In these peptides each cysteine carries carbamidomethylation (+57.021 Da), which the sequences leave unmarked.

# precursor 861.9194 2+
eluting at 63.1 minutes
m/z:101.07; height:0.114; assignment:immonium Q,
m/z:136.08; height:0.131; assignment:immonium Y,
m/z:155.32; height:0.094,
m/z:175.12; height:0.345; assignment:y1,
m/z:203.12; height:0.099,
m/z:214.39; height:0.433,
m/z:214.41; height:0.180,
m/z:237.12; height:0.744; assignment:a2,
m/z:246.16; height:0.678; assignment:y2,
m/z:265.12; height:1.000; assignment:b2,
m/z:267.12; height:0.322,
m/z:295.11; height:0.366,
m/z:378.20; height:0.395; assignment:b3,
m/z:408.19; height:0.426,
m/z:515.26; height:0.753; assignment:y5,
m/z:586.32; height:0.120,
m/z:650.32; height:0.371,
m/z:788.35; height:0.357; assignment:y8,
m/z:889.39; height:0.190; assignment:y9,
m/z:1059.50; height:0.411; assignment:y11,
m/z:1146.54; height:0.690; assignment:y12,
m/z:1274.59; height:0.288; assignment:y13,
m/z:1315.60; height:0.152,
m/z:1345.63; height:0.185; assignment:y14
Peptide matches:
1. TYLAQSGLTGTN[Deamidated]GPDAR, 98%
Molecular formula: C72H115N21O28
Calculated monoisotopic mass: 1721.8220 Da
Explained intensity: 71%
Bonds covered: 10 of 16
Precursor neutral mass: 1721.824 Da
Stretches of unproven order: T1-Y2, G7-L8, G10-N12, G13-D15

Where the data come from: Proteolytic enzyme: trypsin. MS used: Q Exactive HF.